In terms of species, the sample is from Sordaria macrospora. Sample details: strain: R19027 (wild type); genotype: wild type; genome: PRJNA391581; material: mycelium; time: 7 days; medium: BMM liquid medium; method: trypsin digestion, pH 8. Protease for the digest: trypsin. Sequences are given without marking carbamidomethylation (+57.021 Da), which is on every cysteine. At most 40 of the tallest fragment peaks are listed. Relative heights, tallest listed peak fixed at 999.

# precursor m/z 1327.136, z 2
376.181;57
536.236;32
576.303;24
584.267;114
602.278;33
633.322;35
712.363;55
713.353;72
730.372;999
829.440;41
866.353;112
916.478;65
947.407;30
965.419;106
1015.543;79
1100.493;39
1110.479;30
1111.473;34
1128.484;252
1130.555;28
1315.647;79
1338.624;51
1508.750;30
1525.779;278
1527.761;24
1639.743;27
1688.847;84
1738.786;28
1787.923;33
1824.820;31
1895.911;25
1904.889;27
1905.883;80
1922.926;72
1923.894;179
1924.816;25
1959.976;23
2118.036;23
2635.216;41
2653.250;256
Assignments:
y_3 376.181
b_4 536.236
y_5 576.303
int(PGSLND) 584.267
y_6 633.322
y_7-H2O 712.363
y_7-NH3 713.353
y_7 730.372
y_8 829.440
b_8 866.353
y_9 916.478
b_9-H2O 947.407
b_9 965.419
y_10 1015.543
a_10 1100.493
b_10-H2O 1110.479
b_10-H2O isotope 1111.473
b_10 1128.484
y_11 1130.555
y_13 1315.647
b_12 1338.624
y_15-NH3 1508.750
y_15 1525.779
y_16 1688.847
y_17 1787.923
b_17 1824.820
a_18 1895.911
b_18-H2O 1905.883
b_18 1923.894
y_19 1959.976
y_21 2118.036
p 2653.250
Potential peptides:
1. KDYEGTGDVYPLGQDVSVPGSLNDK - 0.99
Formula: C115H177N29O43
Calculated monoisotopic mass: 2652.2555 Da
Bond coverage: 14 of 24
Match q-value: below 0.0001
Protein: APP protein (app, Q50JB7)
Species: Sordaria macrospora
Precursor neutral mass: 2652.257 Da